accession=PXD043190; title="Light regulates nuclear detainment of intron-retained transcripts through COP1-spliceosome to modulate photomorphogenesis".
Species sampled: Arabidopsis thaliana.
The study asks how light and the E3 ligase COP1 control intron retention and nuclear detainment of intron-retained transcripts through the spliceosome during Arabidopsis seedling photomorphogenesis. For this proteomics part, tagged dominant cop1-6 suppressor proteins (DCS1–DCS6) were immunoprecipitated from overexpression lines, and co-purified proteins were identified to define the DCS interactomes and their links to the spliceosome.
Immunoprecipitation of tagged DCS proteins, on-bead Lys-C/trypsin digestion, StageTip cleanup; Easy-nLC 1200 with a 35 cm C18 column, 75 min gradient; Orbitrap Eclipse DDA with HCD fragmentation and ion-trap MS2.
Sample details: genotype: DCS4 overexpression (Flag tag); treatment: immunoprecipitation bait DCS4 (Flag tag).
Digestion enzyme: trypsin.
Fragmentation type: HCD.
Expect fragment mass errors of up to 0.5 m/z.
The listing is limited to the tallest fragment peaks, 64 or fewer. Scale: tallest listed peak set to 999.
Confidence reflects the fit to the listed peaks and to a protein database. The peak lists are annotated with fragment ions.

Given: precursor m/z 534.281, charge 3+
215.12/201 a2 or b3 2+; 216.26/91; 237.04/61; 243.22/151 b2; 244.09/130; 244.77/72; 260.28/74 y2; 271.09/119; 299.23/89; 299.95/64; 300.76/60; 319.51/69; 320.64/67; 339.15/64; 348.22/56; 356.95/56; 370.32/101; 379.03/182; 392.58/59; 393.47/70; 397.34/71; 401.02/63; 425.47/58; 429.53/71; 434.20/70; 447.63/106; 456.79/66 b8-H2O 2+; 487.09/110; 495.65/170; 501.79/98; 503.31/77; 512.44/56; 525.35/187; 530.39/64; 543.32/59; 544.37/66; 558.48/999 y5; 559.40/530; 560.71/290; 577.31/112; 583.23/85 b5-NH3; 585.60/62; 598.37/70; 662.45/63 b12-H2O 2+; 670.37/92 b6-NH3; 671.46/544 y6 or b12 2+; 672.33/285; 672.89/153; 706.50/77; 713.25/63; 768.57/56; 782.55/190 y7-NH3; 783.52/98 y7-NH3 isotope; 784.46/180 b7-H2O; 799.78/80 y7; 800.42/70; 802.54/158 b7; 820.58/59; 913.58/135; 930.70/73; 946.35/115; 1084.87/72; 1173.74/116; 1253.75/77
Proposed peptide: LEWGNSDQLGQILK 0.99
Modified residues: none
Elemental formula: C71H113N19O23
Explained intensity: 37%
Backbone bonds with an ion: 4 of 13
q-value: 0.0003
Measured neutral mass: 1599.821 Da